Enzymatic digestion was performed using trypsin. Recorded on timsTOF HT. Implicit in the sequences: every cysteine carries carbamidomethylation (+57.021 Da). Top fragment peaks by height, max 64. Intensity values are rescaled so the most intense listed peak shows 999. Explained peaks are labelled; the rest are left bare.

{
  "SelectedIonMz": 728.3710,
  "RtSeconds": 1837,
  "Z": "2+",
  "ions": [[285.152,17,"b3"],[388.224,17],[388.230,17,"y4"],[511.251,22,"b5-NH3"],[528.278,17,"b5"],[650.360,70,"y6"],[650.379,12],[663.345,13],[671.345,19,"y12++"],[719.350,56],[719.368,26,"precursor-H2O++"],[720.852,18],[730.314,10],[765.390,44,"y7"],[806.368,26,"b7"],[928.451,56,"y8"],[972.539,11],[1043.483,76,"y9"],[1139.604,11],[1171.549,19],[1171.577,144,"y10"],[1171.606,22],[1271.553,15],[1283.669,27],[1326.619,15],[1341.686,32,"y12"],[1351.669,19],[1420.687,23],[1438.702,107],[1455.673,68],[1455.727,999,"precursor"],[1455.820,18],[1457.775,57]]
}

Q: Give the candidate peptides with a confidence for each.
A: NGLKDYDYVGVGR
Confidence: 99%

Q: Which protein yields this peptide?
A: Endonuclease/exonuclease/phosphatase family protein (D1631_00885, A0A3M7TBP6), residues 74 to 86 (shared; other genes: 1).

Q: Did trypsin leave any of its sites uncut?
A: It contains 1, located after K4.

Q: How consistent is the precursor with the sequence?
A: The theoretical m/z is 728.3650, which gives an error of +8.3 ppm.

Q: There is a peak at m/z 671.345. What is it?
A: The peak at m/z 671.345 is the ion y12++, which here means the last 12 residues (GLKDYDYVGVGR), charge 2+.